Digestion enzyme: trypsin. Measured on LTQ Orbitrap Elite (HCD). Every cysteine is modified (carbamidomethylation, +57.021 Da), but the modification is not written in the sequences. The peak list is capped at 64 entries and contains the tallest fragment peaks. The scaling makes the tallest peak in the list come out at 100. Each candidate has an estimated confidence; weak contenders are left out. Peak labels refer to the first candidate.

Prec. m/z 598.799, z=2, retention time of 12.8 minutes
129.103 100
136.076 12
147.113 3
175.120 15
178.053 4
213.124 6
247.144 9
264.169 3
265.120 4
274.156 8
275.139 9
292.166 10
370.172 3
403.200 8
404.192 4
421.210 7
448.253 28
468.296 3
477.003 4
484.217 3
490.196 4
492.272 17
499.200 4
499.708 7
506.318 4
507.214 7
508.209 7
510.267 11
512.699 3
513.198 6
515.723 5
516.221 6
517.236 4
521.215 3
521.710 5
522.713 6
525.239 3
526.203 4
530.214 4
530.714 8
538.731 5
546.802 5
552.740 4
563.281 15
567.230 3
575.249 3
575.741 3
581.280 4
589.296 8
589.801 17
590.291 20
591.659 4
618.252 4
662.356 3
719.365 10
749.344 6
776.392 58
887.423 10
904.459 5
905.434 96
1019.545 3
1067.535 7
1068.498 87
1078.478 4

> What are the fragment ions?
175.120 y1, 448.253 y4, 563.281 y5, 662.356 y6, 719.365 y7, 776.392 y8, 905.434 y9, 1068.498 y10, 292.166 b2, 421.210 b3, 749.344 b7, 887.423 y9-H2O, 274.156 b2-H2O, 275.139 b2-NH3, 403.200 b3-H2O, 517.236 b5-H2O, 264.169 a2, 589.801 precursor-H2O++, 590.291 precursor-NH3++, 136.076 imm. Y

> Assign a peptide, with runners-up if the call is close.
KYEGGVDATTR, 99%

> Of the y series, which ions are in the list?
y1, y4, y5, y6, y7, y8, y9 and y10.